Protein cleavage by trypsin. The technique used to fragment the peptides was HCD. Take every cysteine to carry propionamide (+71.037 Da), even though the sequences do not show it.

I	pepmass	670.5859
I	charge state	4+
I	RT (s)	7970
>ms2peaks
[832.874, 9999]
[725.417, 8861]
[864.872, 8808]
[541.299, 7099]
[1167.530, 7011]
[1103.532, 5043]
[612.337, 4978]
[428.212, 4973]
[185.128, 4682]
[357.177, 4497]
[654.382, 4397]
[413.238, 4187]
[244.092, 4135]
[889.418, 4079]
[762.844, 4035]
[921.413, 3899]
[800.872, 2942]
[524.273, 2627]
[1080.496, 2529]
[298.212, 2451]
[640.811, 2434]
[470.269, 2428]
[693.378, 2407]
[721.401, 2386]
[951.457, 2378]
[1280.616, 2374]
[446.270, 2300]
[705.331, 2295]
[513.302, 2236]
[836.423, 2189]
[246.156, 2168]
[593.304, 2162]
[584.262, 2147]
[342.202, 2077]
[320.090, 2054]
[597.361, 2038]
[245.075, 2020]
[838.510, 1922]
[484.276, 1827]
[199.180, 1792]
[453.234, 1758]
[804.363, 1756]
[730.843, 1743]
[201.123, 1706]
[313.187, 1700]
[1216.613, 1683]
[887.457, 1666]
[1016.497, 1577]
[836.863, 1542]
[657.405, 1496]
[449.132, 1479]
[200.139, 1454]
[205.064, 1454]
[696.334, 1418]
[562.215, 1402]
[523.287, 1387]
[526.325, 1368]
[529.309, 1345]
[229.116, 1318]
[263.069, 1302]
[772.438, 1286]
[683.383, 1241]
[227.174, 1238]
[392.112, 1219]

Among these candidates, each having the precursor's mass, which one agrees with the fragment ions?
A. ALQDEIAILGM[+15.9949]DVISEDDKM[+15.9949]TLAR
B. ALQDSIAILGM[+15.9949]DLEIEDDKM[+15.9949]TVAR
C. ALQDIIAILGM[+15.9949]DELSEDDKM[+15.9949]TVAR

ALQDIIAILGM[+15.9949]DELSEDDKM[+15.9949]TVAR, candidate C. Counting the matched b and y ions gives 4 for A, 10 for B and 22 for C.

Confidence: 0.99
Annotated peaks: y2 246.156; y4 446.270; y5 593.304; y6 721.401; y7 836.423; y8 951.457; y9 1080.496; y10 1167.530; y10++ 584.262; y11 1280.616; y11++ 640.811; y12++ 705.331; y13++ 762.844; y15++ 864.872; y16++ 921.413; b2 185.128; b3 313.187; b4 428.212; b5 541.299; b6 654.382; b7 725.417; b8 838.510; y5-CH4SO 529.309; y6-CH4SO 657.405; y8-CH4SO 887.457; y9-CH4SO 1016.497; y10-CH4SO 1103.532; y11-CH4SO 1216.613; y13-CH4SO++ 730.843; y15-CH4SO++ 832.874; y16-CH4SO++ 889.418; b5-H2O 523.287; b5-NH3 524.273; a5 513.302; internal-II-CO 199.180; internal-LS 201.123; internal-GM[+15.9949] 205.064; internal-II 227.174; internal-DI 229.116; internal-QD 244.092; internal-DE 245.075; internal-M[+15.9949]D 263.069; internal-IIA 298.212; internal-GM[+15.9949]D 320.090; internal-DII 342.202; internal-LQD 357.177; internal-M[+15.9949]DE 392.112; internal-DIIA 413.238; internal-GM[+15.9949]DE 449.132